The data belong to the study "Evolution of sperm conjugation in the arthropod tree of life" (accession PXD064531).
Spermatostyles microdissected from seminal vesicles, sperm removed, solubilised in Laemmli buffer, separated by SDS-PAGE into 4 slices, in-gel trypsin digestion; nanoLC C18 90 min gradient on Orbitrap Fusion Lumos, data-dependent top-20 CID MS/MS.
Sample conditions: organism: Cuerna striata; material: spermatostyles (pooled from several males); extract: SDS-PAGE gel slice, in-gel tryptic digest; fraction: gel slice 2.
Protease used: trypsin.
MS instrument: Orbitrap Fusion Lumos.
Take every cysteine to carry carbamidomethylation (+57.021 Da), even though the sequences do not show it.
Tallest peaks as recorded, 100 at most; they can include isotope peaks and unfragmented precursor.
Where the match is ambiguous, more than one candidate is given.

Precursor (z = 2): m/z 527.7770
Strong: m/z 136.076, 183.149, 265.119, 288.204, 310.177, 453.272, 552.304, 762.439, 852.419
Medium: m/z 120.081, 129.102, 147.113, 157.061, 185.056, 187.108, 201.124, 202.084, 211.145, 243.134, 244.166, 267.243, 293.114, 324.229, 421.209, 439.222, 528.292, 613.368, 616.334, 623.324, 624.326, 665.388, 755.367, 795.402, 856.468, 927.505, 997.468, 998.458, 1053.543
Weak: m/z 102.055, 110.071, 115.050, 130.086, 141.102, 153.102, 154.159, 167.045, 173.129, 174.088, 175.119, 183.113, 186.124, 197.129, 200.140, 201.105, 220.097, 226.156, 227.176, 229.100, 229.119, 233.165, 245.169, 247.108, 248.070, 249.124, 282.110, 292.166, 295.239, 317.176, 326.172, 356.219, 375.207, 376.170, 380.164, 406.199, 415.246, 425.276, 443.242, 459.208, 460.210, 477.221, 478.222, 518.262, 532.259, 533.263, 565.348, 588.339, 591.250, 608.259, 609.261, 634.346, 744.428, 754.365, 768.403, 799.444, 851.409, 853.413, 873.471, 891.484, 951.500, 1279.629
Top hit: YEPILEYK - very strong
Modifications: none
Formula: C51H75N9O15
Precursor error: +1.1 ppm
Intensity explained: 55%
Order taken from the database: none
Annotated peaks: y6 at 762.439, imm. Y at 136.076, a2 at 265.119, y4 at 552.304, y2 at 310.177, int(EPIL) at 453.272, int(PI-CO) at 183.149, y1-H2O at 129.102, y5 at 665.388, int(PI) at 211.145, b2 at 293.114, int(PIL) at 324.229, y3 at 439.222, y3-H2O at 421.209, y1 at 147.113, b5 at 616.334, int(LE) at 243.134, a5 at 588.339, y1-NH3 at 130.086, imm. E at 102.055, y7 at 891.484, int(LEY) at 406.199, y7-H2O at 873.471, int(ILE) at 356.219, y6-H2O at 744.428, int(IL) at 227.176, y2-H2O at 292.166
Likely also present: KAGWPIDIR (2+), giving y1 at 175.119, b2 at 200.140, y2 at 288.204, b4 at 443.242, y5 at 613.368, b7 at 768.403, y6 at 799.444, y7 at 856.468, y8 at 927.505